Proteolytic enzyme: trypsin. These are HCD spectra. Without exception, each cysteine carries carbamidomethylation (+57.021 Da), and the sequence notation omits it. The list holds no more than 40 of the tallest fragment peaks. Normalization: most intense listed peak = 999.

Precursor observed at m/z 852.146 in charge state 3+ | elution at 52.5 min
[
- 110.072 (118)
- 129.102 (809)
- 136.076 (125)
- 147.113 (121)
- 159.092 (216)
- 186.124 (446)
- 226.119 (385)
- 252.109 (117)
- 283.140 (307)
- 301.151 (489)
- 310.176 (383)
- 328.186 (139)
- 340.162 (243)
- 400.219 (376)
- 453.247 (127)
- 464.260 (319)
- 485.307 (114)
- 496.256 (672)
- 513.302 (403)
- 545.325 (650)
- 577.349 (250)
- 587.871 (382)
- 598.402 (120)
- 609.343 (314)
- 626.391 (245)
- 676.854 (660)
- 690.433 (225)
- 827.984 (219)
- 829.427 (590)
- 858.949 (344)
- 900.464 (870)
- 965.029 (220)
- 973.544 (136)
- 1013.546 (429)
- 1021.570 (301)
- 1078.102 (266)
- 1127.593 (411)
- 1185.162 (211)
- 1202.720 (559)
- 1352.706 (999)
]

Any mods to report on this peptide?
No, nothing to report.

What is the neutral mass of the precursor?
The neutral mass is 2553.416 Da, from (m/z − 1.00728) × 3.

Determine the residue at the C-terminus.
Lysine, symbol K.

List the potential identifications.
* GKDVLLLVHNLPQNLAGYIWYK | 99%

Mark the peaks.
147.113 y1+; 310.176 y2+; 496.256 y3+; 609.343 y4+; 829.427 y6+; 900.464 y7+; 1013.546 y8+; 1127.593 y9+; 1352.706 y11+; 676.854 y11++; 858.949 y14++; 965.029 y16++; 1021.570 y17++; 1078.102 y18++; 1185.162 y20++; 186.124 b2+; 301.151 b3+; 400.219 b4+; 513.302 b5+; 626.391 b6+; 545.325 b10++; 1202.720 b11+; 827.984 b15++; 973.544 b18++; 129.102 y1-H2O+; 283.140 b3-H2O+; 485.307 a5+; 226.119 int. PQ; 252.109 int. HN; 328.186 int. DVL; 340.162 int. PQN; 453.247 int. NLPQ; 464.260 int. LVHN; 110.072 immonium H; 136.076 immonium Y; 159.092 immonium W

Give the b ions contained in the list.
b2, b3, b4, b5, b6, b10, b11, b15 and b18.

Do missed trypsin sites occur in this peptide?
No cut occurred after K2, so the count is 1.